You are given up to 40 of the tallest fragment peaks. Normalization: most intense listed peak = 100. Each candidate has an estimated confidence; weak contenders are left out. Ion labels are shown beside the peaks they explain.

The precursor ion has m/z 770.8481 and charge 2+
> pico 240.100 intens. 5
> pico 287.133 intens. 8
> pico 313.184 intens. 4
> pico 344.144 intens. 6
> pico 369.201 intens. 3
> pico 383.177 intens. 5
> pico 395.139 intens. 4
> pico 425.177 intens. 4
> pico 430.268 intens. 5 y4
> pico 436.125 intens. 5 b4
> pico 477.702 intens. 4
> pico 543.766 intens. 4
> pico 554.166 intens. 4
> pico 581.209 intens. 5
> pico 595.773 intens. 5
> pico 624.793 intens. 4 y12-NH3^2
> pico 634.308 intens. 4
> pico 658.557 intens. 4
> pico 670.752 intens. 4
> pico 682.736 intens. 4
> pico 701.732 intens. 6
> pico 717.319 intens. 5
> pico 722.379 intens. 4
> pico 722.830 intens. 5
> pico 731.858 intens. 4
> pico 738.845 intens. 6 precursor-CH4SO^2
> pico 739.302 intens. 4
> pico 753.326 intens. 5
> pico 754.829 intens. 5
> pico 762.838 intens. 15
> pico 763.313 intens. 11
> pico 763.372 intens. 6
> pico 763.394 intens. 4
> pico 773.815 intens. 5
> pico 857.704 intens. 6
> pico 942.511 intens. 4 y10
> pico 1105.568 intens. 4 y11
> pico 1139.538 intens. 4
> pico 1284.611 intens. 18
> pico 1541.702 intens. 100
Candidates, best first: {"M[Oxidation]GAC[Carbamidomethyl]YANGGVNPVSK": "about even, 60%"}
Precursor neutral mass: 1539.682 Da

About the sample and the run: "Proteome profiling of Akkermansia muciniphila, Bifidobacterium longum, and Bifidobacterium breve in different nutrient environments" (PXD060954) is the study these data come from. organism=Akkermansia muciniphila ATCC BAA-835. Conditions of this sample: strain: ATCC BAA-835; treatment: monoculture; medium: BHI base medium; material: cell pellet; time: 24 h. The sample was digested using trypsin. The peptides were measured on timsTOF Pro.